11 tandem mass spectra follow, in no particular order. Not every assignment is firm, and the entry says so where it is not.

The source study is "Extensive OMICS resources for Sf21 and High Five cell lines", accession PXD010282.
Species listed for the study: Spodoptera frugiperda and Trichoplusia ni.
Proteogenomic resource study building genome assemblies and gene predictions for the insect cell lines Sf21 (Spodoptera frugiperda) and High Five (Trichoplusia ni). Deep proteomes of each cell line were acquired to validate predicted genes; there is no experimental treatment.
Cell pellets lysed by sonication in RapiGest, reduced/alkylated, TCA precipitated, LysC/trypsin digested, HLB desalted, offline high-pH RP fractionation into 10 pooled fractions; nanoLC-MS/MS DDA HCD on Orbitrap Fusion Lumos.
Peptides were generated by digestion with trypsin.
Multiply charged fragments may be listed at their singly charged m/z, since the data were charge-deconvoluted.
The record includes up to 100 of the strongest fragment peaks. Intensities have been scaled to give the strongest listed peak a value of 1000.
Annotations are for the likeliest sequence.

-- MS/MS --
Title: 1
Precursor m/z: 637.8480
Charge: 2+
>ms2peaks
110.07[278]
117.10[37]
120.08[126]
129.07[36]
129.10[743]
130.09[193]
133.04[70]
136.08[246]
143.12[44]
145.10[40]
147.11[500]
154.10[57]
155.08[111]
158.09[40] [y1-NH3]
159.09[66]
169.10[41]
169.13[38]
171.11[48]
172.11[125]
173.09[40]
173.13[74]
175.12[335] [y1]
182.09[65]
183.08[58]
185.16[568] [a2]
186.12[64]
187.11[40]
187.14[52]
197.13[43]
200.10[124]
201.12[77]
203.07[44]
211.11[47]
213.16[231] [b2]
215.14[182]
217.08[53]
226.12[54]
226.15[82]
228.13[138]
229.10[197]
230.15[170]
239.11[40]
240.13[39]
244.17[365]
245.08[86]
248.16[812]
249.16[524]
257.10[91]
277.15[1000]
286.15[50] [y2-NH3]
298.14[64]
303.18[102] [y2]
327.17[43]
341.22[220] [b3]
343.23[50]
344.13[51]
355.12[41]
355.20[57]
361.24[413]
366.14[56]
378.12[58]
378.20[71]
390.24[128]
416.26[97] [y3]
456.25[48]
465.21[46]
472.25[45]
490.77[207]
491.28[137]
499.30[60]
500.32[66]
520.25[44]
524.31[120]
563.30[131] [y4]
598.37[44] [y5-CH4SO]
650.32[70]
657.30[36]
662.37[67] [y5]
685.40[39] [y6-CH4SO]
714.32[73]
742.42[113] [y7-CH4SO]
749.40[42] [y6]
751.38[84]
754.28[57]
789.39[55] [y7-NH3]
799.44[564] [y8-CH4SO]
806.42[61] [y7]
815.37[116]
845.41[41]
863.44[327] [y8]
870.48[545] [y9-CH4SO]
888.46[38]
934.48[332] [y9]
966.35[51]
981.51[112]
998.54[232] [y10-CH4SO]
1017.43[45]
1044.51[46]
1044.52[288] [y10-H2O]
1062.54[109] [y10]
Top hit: IVQAGGSVM(ox)IQR
ID confidence: confident
Next best: none in contention

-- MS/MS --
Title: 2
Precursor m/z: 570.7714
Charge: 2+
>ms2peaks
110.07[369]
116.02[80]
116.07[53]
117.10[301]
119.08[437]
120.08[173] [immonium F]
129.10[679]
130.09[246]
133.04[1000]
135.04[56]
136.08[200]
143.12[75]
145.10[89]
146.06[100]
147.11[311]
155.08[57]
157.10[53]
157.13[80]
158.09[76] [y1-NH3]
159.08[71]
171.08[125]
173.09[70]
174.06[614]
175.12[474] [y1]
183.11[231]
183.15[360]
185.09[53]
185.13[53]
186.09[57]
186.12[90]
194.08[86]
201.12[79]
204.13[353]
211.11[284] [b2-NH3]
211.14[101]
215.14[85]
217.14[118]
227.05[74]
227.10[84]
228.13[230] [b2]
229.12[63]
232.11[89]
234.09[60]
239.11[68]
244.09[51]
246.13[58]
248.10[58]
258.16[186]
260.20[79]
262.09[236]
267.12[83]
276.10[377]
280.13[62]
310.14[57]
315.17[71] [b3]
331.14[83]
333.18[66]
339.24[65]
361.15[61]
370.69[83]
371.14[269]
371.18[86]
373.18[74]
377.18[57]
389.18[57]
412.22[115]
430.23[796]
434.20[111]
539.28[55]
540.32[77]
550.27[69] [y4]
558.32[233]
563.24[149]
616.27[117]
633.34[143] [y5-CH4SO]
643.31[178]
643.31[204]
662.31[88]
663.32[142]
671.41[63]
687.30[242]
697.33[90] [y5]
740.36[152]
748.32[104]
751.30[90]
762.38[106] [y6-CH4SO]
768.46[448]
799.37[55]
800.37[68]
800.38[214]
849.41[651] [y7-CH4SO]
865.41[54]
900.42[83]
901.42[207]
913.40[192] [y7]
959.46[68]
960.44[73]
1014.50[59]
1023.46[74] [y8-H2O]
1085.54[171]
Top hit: VQSEFEM(ox)VR
ID confidence: probable
Next best: none in contention

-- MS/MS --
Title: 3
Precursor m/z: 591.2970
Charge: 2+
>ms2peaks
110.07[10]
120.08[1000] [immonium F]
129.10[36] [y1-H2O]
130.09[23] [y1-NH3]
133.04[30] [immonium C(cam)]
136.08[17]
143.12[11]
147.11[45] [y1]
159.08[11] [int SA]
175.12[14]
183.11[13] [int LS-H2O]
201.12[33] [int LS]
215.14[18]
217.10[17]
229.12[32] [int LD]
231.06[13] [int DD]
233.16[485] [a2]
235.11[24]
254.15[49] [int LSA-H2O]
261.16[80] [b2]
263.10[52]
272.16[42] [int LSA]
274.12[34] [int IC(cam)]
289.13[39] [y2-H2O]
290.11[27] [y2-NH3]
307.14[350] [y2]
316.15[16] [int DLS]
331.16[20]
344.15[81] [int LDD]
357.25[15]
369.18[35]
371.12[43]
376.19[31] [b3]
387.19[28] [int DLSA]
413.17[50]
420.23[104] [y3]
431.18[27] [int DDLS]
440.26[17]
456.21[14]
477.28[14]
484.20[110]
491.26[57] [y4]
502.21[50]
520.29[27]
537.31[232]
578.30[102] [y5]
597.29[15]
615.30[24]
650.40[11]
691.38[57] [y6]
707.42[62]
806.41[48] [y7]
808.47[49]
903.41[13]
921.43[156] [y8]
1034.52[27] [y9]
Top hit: FLDDLSAIC(cam)K
ID confidence: possible
Next best: FLDDLSALC(cam)K (possible)
I/L variants: identical fragment masses.

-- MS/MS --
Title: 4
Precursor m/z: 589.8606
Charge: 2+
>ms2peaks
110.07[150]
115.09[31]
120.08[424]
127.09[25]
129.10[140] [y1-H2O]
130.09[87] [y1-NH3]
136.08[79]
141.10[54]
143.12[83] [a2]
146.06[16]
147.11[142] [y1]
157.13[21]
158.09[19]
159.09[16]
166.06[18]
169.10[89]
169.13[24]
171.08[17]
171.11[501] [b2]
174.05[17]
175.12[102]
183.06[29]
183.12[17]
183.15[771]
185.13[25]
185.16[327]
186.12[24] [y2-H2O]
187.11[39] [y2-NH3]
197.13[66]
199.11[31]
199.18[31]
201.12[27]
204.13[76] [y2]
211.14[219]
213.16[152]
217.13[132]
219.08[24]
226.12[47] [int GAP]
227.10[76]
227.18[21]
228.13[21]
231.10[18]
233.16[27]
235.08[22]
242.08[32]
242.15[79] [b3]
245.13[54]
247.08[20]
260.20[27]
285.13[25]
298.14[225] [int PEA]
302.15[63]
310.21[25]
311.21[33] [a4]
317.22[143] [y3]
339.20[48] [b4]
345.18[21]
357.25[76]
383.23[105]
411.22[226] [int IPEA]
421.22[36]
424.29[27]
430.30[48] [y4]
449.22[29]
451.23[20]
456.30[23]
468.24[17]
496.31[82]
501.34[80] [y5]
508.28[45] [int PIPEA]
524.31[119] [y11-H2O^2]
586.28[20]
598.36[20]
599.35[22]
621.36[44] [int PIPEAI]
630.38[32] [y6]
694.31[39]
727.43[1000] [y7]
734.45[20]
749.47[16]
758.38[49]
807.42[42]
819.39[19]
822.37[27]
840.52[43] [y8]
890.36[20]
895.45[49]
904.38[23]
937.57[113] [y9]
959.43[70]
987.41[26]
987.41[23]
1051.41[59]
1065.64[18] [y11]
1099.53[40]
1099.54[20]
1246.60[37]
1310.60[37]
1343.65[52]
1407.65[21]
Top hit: LGAPIPEAILGK
ID confidence: confident
Next best: none in contention

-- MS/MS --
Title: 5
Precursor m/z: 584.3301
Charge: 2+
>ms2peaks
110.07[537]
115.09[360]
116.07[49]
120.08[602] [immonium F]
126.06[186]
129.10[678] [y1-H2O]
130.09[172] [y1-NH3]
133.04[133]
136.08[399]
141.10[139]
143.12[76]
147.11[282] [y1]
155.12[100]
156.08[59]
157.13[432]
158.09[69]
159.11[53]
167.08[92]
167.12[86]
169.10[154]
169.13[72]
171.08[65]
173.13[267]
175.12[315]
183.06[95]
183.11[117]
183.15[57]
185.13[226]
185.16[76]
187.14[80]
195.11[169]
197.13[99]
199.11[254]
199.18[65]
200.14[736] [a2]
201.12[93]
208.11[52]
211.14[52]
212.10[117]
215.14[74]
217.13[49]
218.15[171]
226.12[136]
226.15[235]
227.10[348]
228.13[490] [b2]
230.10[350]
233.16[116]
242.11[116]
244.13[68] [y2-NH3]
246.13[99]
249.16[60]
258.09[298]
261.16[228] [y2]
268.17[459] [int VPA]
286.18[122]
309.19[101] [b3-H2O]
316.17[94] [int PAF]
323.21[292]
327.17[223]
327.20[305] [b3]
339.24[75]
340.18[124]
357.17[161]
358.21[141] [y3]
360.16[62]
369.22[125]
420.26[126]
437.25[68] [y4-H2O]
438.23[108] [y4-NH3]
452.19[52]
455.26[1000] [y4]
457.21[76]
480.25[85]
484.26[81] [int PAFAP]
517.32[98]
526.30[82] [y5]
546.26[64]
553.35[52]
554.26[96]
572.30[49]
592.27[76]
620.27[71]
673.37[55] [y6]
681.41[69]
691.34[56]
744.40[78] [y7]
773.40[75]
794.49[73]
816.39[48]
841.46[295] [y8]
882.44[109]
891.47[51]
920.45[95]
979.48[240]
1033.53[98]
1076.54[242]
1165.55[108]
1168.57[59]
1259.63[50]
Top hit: NLVPAFAPPNK
ID confidence: confident
Next best: none in contention

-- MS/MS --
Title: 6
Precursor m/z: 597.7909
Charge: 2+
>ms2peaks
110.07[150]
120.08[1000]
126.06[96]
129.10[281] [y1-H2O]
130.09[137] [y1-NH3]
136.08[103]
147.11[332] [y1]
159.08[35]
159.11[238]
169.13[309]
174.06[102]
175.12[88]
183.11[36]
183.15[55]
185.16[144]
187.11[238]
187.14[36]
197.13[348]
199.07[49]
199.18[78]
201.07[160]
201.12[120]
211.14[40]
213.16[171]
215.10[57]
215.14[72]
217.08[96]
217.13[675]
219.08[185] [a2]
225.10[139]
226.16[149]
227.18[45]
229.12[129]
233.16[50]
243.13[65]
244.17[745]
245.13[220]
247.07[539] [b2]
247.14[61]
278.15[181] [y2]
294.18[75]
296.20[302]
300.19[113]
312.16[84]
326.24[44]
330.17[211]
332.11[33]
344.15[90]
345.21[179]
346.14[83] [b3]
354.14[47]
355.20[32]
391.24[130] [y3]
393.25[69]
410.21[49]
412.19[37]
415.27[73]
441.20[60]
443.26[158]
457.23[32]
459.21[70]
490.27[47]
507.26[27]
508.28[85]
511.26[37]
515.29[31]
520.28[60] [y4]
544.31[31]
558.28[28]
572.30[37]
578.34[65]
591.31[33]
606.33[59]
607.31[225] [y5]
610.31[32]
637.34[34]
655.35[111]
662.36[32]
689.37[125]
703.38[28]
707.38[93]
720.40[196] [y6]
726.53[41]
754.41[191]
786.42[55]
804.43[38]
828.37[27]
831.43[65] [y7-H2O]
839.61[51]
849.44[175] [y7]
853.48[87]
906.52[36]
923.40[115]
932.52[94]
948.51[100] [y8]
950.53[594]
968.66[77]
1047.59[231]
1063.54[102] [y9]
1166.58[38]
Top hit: MDVEISELMK
ID confidence: confident
Next best: none in contention

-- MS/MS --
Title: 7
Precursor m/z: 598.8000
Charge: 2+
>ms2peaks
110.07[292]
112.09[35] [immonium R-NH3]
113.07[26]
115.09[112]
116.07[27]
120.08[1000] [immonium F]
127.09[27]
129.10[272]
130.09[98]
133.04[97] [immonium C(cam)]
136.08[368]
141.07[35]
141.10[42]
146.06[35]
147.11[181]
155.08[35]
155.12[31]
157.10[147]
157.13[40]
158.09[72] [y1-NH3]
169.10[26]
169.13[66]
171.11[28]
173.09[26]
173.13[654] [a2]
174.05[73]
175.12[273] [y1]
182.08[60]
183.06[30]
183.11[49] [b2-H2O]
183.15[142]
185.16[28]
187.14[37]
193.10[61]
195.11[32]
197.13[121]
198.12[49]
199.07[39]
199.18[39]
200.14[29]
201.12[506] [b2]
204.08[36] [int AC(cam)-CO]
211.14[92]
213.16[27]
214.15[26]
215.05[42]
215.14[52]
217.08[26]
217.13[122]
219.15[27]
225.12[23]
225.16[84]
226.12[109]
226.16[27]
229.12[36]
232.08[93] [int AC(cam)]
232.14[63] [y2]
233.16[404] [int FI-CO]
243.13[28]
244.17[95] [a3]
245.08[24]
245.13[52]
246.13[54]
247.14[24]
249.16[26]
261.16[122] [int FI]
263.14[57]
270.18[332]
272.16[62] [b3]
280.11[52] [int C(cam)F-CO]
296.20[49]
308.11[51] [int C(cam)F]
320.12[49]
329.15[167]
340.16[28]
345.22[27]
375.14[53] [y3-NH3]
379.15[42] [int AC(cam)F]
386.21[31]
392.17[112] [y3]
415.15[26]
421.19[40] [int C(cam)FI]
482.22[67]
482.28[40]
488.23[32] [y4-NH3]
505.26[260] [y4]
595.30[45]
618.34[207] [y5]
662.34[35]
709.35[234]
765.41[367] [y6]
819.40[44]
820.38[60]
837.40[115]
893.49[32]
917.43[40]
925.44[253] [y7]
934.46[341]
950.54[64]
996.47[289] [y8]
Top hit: SLAC(cam)FILC(cam)GR
ID confidence: confident
Next best: none in contention

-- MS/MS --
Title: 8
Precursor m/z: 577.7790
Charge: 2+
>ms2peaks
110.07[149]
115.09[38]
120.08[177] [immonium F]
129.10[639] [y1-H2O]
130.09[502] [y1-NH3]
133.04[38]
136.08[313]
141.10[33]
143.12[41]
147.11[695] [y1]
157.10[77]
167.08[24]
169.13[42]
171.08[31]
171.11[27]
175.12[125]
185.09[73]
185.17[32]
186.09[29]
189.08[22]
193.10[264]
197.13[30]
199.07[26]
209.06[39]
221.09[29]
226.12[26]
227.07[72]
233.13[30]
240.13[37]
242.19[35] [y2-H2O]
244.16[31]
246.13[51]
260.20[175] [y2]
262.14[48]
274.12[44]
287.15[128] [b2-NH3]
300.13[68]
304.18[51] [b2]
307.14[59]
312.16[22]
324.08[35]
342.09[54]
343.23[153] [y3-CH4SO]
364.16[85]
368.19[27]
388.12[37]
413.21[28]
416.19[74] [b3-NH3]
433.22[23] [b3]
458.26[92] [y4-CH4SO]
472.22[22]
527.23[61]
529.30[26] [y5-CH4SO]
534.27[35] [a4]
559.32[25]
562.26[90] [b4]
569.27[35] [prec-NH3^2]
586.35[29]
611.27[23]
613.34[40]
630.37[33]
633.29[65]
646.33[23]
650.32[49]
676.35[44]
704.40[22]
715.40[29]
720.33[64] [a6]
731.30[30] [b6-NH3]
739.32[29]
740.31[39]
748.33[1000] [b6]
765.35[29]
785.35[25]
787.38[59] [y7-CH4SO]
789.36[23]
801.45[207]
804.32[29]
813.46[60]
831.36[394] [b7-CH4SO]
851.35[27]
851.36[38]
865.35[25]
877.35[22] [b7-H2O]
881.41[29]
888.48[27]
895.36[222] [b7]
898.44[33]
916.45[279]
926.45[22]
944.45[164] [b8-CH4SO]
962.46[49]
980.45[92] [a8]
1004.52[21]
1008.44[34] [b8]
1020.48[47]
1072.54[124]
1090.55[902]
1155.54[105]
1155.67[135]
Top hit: FREEADM(ox)LK
ID confidence: confident
Next best: none in contention

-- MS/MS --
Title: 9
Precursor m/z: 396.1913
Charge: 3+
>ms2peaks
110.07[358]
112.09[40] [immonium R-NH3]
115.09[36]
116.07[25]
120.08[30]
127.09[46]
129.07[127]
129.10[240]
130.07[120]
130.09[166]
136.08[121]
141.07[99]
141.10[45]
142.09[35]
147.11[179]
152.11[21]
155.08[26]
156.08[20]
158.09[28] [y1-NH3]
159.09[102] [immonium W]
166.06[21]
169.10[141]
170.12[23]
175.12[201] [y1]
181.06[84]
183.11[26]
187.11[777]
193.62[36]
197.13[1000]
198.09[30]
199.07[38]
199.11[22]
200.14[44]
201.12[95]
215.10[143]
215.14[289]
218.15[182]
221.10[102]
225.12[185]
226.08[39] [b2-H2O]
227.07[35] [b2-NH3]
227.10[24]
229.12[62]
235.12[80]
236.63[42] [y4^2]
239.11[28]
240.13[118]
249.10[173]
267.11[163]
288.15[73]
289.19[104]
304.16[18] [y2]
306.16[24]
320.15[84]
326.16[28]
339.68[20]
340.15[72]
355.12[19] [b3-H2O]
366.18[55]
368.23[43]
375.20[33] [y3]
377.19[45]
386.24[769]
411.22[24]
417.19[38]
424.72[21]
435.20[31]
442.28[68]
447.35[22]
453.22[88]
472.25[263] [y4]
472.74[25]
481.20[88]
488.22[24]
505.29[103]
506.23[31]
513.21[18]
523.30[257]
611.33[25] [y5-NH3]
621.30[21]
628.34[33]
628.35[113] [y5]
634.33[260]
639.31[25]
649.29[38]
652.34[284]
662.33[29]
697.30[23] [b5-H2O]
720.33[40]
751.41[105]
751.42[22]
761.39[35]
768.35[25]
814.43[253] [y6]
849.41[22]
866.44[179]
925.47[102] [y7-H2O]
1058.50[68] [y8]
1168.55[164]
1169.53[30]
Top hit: QDEWRPAER
ID confidence: probable
Next best: none in contention

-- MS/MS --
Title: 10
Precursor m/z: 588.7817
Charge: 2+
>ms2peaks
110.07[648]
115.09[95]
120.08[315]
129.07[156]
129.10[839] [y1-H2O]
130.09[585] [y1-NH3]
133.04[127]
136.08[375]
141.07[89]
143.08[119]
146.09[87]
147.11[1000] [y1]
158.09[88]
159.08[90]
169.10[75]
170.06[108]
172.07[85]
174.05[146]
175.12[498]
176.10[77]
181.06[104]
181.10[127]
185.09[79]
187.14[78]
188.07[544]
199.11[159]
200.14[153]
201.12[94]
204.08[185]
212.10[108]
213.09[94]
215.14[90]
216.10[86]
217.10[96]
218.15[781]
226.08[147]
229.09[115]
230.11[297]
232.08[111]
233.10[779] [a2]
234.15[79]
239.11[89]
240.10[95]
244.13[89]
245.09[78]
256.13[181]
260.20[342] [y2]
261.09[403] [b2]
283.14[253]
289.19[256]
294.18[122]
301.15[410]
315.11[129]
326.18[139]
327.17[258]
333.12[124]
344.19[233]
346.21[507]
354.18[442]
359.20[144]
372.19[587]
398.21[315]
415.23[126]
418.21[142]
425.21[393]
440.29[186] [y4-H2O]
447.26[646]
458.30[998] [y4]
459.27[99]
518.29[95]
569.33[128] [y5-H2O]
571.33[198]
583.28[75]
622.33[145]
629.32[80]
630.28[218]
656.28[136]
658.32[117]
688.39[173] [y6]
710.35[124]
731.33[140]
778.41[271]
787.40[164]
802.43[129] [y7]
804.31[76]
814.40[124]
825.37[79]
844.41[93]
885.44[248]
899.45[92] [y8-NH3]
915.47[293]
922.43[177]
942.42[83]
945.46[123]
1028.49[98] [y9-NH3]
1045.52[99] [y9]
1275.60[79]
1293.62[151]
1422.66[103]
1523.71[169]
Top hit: MENNTEPTIK
ID confidence: confident
Next best: none in contention

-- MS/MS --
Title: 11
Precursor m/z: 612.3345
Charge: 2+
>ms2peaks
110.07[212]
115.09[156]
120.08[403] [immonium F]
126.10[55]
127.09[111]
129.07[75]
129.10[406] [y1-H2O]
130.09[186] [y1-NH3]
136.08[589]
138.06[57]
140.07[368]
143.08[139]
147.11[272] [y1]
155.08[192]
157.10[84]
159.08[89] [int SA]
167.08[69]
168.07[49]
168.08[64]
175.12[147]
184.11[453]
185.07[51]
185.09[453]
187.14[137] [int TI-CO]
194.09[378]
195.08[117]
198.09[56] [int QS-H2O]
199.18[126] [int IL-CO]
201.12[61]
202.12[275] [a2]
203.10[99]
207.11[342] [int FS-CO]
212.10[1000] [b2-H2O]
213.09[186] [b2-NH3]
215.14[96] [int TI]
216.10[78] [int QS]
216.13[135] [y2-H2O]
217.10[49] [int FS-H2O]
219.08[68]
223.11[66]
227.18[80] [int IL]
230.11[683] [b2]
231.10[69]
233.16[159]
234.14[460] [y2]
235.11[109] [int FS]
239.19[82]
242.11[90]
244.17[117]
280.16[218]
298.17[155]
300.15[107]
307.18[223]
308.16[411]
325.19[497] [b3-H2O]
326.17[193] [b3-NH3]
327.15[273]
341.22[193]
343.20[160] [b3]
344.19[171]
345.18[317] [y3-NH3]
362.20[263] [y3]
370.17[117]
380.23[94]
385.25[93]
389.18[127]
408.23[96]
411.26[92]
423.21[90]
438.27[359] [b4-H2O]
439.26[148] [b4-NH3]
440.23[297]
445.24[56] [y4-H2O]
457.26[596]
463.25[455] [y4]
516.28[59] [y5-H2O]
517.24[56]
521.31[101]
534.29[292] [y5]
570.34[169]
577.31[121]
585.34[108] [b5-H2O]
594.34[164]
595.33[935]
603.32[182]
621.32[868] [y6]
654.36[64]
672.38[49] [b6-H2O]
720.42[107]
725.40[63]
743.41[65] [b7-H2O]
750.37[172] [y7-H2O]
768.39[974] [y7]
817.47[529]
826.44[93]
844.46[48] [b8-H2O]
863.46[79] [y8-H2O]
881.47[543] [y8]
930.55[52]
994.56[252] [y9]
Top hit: QTILFSATQSK
ID confidence: confident
Next best: none in contention